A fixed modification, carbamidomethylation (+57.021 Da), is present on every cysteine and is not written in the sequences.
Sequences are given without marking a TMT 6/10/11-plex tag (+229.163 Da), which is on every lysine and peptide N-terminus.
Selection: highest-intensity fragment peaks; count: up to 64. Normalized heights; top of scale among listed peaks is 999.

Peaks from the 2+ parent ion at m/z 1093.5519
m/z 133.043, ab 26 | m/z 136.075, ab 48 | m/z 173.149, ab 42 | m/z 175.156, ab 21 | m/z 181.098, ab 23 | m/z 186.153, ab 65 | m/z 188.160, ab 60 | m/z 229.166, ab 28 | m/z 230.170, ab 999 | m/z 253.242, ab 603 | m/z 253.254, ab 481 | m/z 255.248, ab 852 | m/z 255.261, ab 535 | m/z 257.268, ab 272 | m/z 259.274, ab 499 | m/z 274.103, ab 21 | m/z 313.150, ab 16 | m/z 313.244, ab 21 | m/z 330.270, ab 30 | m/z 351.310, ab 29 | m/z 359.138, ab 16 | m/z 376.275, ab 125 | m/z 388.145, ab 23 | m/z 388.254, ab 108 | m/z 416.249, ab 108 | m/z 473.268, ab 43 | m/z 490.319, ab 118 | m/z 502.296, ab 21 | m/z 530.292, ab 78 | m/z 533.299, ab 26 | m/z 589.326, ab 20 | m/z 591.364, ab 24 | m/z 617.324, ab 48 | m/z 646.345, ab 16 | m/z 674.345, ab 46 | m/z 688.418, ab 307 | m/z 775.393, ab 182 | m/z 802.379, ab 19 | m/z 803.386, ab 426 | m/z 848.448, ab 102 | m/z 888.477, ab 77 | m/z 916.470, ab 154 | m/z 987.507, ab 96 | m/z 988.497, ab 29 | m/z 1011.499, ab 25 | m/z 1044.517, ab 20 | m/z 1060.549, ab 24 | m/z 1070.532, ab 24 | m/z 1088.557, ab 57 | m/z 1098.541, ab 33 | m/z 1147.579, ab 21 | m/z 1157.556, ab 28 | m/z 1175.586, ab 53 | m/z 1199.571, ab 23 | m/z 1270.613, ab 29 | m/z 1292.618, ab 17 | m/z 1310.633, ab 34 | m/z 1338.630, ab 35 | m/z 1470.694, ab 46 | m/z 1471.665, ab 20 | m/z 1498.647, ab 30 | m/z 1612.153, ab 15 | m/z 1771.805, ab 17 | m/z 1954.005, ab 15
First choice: WGGSGEIATSYCPTNK, 99%
Mods: only the fixed ones; Elemental formula: C90[13C]8H150N22[15N]2O30S; Bond coverage: 15 of 15; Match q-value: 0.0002; From protein: aldehyde dehydrogenase (NAD(+)) (MGAL_10B063889, A0A8B6H615); Neutral mass: 2185.089 Da
Assignments:
m/z 133.043, ab 26, id C(cam) immonium | m/z 136.075, ab 48, id Y immonium | m/z 173.149, ab 42, id unassigned | m/z 175.156, ab 21, id unassigned | m/z 181.098, ab 23, id unassigned | m/z 186.153, ab 65, id unassigned | m/z 188.160, ab 60, id unassigned | m/z 229.166, ab 28, id unassigned | m/z 230.170, ab 999, id whole tag | m/z 253.242, ab 603, id unassigned | m/z 253.254, ab 481, id unassigned | m/z 255.248, ab 852, id unassigned | m/z 255.261, ab 535, id unassigned | m/z 257.268, ab 272, id unassigned | m/z 259.274, ab 499, id unassigned | m/z 274.103, ab 21, id internal SGE | m/z 313.150, ab 16, id internal PTN | m/z 313.244, ab 21, id unassigned | m/z 330.270, ab 30, id unassigned | m/z 351.310, ab 29, id unassigned | m/z 359.138, ab 16, id internal CPT | m/z 376.275, ab 125, id y1+ | m/z 388.145, ab 23, id unassigned | m/z 388.254, ab 108, id a1+ | m/z 416.249, ab 108, id b1+ | m/z 473.268, ab 43, id b2+ | m/z 490.319, ab 118, id y2+ | m/z 502.296, ab 21, id a3+ | m/z 530.292, ab 78, id b3+ | m/z 533.299, ab 26, id unassigned | m/z 589.326, ab 20, id a4+ | m/z 591.364, ab 24, id y3+ | m/z 617.324, ab 48, id b4+ | m/z 646.345, ab 16, id a5+ | m/z 674.345, ab 46, id b5+ | m/z 688.418, ab 307, id y4+ | m/z 775.393, ab 182, id a6+ | m/z 802.379, ab 19, id unassigned | m/z 803.386, ab 426, id b6+ | m/z 848.448, ab 102, id y5+ | m/z 888.477, ab 77, id a7+ | m/z 916.470, ab 154, id b7+ | m/z 987.507, ab 96, id b8+ | m/z 988.497, ab 29, id unassigned | m/z 1011.499, ab 25, id unassigned | m/z 1044.517, ab 20, id unassigned | m/z 1060.549, ab 24, id unassigned | m/z 1070.532, ab 24, id unassigned | m/z 1088.557, ab 57, id b9+ | m/z 1098.541, ab 33, id y7+ | m/z 1147.579, ab 21, id unassigned | m/z 1157.556, ab 28, id unassigned | m/z 1175.586, ab 53, id b10+ | m/z 1199.571, ab 23, id unassigned | m/z 1270.613, ab 29, id unassigned | m/z 1292.618, ab 17, id unassigned | m/z 1310.633, ab 34, id unassigned | m/z 1338.630, ab 35, id unassigned | m/z 1470.694, ab 46, id unassigned | m/z 1471.665, ab 20, id unassigned | m/z 1498.647, ab 30, id unassigned | m/z 1612.153, ab 15, id unassigned | m/z 1771.805, ab 17, id unassigned | m/z 1954.005, ab 15, id unassigned

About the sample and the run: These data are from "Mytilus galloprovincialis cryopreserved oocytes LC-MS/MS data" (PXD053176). The analysed material came from Mytilus galloprovincialis. Recorded for this sample: material: oocytes; multiplexed conditions: seawater control, DMSO 1.5 M, ethylene glycol 1.5 M, each cryoprotectant with flash freezing or monitored slow freezing; fraction: 5. Proteins were proteolysed with trypsin. The measurements were made on LTQ Orbitrap Elite.